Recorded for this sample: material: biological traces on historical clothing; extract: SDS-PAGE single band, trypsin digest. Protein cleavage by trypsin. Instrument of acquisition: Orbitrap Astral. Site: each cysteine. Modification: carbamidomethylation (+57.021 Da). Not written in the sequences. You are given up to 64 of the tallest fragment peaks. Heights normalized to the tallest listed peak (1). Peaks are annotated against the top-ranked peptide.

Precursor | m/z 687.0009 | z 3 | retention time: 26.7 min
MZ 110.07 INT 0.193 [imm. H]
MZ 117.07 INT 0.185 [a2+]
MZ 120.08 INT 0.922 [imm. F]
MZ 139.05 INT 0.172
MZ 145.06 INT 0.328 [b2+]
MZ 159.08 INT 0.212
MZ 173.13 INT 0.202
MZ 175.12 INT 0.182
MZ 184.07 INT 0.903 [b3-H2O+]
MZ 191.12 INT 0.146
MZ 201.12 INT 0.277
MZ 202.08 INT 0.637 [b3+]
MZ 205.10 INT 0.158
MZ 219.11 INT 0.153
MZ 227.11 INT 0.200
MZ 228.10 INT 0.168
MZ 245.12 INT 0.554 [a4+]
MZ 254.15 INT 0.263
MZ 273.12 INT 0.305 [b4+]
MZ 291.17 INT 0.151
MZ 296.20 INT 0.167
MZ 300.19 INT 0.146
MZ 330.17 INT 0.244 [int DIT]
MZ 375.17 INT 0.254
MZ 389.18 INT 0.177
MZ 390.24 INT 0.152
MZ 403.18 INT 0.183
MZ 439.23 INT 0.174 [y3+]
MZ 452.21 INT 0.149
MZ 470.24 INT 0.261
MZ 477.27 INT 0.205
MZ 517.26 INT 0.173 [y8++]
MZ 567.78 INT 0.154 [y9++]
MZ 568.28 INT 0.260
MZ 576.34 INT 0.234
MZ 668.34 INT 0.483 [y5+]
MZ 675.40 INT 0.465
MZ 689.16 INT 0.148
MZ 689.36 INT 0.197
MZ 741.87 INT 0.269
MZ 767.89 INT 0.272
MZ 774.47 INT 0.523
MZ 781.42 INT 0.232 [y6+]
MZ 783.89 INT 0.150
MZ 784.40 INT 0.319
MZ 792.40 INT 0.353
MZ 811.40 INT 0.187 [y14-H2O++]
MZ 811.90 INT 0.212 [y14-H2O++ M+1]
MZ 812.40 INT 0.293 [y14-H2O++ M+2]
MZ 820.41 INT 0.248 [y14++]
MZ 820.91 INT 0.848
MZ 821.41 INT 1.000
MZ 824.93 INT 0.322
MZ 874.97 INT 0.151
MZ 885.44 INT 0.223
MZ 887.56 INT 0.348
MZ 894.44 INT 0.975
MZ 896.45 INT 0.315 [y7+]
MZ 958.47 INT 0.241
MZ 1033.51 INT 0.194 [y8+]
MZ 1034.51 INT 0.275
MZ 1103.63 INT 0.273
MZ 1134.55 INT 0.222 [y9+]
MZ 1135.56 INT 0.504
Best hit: GSGAFGTFTVTHDITQYSR[+14.0157], probability 0.50
Observed mass: 2057.981 Da